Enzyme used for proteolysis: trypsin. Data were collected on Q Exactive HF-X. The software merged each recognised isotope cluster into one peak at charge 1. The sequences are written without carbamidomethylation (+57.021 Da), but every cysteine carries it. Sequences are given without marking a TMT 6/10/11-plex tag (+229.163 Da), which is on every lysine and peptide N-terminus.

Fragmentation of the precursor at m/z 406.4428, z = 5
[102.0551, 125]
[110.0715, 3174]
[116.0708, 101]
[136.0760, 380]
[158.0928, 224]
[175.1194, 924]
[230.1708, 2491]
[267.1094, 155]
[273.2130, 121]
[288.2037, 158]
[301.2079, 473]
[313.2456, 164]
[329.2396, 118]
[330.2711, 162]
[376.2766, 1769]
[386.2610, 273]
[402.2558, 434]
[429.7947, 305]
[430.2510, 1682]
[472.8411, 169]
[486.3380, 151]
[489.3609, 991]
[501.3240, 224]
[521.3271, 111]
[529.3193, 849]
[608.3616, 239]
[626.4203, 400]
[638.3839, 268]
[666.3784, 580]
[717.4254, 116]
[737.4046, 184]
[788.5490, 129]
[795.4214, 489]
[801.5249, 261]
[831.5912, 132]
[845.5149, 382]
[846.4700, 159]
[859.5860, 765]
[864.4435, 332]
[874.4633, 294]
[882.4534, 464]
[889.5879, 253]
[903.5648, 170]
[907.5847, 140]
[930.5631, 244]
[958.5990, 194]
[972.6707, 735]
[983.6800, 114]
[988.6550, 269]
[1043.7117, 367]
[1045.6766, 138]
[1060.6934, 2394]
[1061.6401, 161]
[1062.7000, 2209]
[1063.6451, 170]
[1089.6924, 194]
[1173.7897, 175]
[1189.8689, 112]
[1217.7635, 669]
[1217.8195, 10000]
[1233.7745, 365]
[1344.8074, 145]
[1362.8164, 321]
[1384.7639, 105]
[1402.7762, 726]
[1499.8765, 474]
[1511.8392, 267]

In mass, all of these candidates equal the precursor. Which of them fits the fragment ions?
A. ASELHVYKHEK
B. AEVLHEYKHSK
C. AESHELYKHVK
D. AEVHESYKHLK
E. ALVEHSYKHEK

It is D, AEVHESYKHLK. b and y ions that find a matching peak: 2 for A, 5 for B, 3 for C, 14 for D and 2 for E.

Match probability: 0.99
Annotation: 376.28 is y1, 489.36 is y2, 626.42 is y3, 983.68 is y4, 1233.77 is y6, 1362.82 is y7, 1499.88 is y8, 301.21 is b1, 430.25 is b2, 529.32 is b3, 666.38 is b4, 795.42 is b5, 882.45 is b6, 1402.78 is b8, 1344.81 is y7-18, 864.44 is b6-18, 1384.76 is b8-18, 273.21 is a1, 402.26 is a2, 501.32 is a3, 638.38 is a4, 608.36 is int. SYK, 737.40 is int. ESYK, 102.06 is imm. E, 110.07 is imm. H, 136.08 is imm. Y, 230.17 is whole tag